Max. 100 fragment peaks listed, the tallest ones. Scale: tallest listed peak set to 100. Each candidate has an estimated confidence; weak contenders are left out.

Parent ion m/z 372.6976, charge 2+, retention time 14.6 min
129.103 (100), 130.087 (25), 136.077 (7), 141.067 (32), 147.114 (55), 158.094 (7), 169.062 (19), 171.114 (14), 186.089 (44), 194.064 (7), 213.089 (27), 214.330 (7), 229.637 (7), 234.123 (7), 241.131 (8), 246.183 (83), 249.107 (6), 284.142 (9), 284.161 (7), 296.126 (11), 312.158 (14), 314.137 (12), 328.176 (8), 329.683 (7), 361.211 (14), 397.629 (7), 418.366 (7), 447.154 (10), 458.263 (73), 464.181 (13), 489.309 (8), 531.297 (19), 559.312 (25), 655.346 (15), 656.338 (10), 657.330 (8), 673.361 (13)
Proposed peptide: ANTPDVK
Reliability: 0.99
Modifications: none | Formula: C31H53N9O12 | Monoisotopic mass: 743.3814 Da | Error: -1.0 ppm | Residues whose order the peaks leave open: none
Assigned peaks:
- y1-H2O, 129.10
- y1-NH3, 130.09
- y1, 147.11
- a2, 158.09
- b2-NH3, 169.06
- b2, 186.09
- internal PD, 213.09
- y4^2, 229.64
- y2, 246.18
- internal TPD-H2O, 296.13
- internal PDV, 312.16
- internal TPD, 314.14
- y6-H2O^2, 328.18
- y3, 361.21
- y4, 458.26
- y5, 559.31
- y6-H2O, 655.35
- y6, 673.36

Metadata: Protease for the digest: trypsin. Data were collected with HCD fragmentation on Orbitrap Exploris 480.